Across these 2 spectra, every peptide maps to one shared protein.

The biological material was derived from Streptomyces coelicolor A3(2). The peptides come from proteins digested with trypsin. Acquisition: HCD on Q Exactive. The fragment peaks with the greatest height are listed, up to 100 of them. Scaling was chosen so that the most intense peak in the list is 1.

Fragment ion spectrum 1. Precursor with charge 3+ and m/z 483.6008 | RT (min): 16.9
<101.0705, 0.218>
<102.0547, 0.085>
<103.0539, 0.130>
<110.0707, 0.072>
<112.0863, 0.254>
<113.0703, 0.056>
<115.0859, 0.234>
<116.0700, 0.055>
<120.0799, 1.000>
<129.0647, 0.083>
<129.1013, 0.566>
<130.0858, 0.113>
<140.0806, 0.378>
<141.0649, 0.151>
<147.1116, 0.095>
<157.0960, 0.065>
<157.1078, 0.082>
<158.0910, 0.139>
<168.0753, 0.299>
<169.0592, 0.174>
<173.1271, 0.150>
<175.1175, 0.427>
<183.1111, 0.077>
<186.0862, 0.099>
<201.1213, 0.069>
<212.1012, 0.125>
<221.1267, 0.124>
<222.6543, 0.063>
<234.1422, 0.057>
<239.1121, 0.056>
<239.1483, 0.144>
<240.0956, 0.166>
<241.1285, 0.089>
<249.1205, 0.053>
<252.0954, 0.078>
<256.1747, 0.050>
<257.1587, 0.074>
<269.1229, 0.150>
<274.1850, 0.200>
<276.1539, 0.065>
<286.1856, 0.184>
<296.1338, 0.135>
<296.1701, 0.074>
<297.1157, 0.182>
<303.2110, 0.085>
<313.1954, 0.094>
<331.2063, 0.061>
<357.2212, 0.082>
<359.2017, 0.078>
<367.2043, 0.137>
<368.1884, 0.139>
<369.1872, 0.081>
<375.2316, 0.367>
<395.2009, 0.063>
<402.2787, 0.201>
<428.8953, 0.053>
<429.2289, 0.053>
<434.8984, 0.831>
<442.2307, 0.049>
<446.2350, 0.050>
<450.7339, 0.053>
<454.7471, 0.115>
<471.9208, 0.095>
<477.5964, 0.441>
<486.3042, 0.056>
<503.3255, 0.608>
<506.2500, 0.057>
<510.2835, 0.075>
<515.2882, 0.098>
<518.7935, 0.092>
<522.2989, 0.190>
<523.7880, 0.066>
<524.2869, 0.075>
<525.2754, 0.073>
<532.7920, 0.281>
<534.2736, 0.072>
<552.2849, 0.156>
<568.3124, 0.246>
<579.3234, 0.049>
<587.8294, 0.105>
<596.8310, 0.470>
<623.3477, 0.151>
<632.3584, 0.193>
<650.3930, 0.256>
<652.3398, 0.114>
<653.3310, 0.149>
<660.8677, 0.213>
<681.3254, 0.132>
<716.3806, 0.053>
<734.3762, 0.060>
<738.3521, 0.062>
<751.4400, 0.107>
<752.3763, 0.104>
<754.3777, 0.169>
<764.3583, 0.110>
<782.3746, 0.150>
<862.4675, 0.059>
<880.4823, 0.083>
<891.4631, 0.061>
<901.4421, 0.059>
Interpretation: QGAGVRETFTVRK, firm
Peak labels: y1 147.11, y2 303.21, y3 402.28, y4 503.33, y5 650.39, y6 751.44, y7 880.48, y8++ 518.79, y11++ 632.36, y12++ 660.87, b2 186.09, y1-H2O 129.10, y1-NH3 130.09, y2-NH3 286.19, y4-NH3 486.30, y7-H2O 862.47, y8-NH3++ 510.28, y10-H2O++ 587.83, y11-H2O++ 623.35, b2-H2O 168.08, b2-NH3 169.06, b3-H2O 239.11, b3-NH3 240.10, b4-H2O 296.13, b4-NH3 297.12, b5-H2O 395.20, b6-NH3 552.28, b6-H2O++ 276.15, b7-NH3 681.33, b8-NH3 782.37, a1 101.07, a2 158.09, precursor-H2O+++ 477.60, internal-GA 129.06, internal-GV 157.10, internal-TV-CO 173.13, internal-TV-H2O 183.11, internal-TV 201.12, internal-TF-CO 221.13, internal-TF 249.12, internal-VR 256.17, internal-GVR 313.20, internal-TVR 357.22, E immonium 102.05, R-NH3 immonium 112.09, F immonium 120.08

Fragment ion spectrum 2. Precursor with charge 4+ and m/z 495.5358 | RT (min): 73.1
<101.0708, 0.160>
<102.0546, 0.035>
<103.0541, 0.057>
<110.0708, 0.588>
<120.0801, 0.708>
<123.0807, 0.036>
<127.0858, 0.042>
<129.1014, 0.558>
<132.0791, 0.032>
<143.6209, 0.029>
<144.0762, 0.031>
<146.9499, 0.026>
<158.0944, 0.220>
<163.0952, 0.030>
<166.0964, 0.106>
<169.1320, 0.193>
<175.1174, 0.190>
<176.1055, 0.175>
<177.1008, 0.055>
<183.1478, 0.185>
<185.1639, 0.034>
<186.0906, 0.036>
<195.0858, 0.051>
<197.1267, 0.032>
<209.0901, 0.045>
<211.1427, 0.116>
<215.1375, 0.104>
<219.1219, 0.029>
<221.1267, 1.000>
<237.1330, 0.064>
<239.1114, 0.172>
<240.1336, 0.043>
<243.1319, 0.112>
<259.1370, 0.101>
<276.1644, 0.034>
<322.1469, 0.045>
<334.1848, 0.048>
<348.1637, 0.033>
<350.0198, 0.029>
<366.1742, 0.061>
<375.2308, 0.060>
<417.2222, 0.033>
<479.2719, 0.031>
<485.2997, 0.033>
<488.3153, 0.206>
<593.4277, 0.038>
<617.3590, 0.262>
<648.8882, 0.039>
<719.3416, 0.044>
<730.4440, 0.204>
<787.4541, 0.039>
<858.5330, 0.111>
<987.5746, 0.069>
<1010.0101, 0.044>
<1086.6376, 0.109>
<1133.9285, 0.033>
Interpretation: TFPVHTPIVEKIELVTR, firm
Peak labels: y1 175.12, y2 276.16, y3 375.23, y4 488.32, y5 617.36, y6 730.44, y7 858.53, y8 987.57, y9 1086.64, y11++ 648.89, y2-NH3 259.14, a2 221.13, internal-PV-CO 169.13, internal-PI-CO 183.15, internal-PV 197.13, internal-PI 211.14, internal-IE-CO 215.14, internal-VH 237.13, internal-HT 239.11, internal-IE 243.13, internal-PVH 334.18, E immonium 102.05, H immonium 110.07, F immonium 120.08

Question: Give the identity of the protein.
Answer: Large ribosomal subunit protein bL19 (rplS, P0A477).

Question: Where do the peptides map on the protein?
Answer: QGAGVRETFTVRK (51-63), TFPVHTPIVEKIELVTR (73-89).

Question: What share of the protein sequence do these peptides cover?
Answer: Of 116 residues, they cover 30 (26%).